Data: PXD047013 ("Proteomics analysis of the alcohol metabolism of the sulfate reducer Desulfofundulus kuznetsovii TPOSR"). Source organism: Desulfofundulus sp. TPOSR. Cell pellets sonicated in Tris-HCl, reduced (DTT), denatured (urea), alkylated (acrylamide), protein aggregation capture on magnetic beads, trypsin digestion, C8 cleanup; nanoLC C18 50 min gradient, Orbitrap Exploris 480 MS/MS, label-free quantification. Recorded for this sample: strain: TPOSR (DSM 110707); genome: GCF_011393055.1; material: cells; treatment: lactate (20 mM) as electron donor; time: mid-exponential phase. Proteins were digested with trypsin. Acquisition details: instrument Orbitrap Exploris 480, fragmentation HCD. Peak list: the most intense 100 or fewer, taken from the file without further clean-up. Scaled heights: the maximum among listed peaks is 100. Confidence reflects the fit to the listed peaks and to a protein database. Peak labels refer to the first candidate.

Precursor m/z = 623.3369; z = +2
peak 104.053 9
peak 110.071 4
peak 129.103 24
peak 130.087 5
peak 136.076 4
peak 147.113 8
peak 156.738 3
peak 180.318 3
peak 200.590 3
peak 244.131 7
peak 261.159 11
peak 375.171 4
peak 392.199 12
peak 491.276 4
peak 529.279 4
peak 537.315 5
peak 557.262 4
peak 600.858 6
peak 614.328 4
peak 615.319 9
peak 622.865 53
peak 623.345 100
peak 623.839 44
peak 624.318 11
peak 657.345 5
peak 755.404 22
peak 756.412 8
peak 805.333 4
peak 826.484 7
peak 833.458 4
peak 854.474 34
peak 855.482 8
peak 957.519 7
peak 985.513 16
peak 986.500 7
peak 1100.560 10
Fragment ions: imm. M at 104.053 | y1-H2O at 129.103 | y1-NH3 at 130.087 | y1 at 147.113 | y2-NH3 at 244.131 | y2 at 261.159 | y3-NH3 at 375.171 | y3 at 392.199 | y4 at 491.276 | y9++ at 537.315 | b5 at 557.262 | prec-H2O++ at 614.328 | b7 at 755.404 | b7 isotope at 756.412 | a8 at 826.484 | b8 at 854.474 | b8 isotope at 855.482 | a9 at 957.519 | b9 at 985.513
Candidates:
1. GDRVEVVVMNK [firm, 99%]
Calculated monoisotopic mass: 1244.6547 Da | Cleavages seen: 6 of 10 | Residues the ladder does not order: G1-D2, R3-E5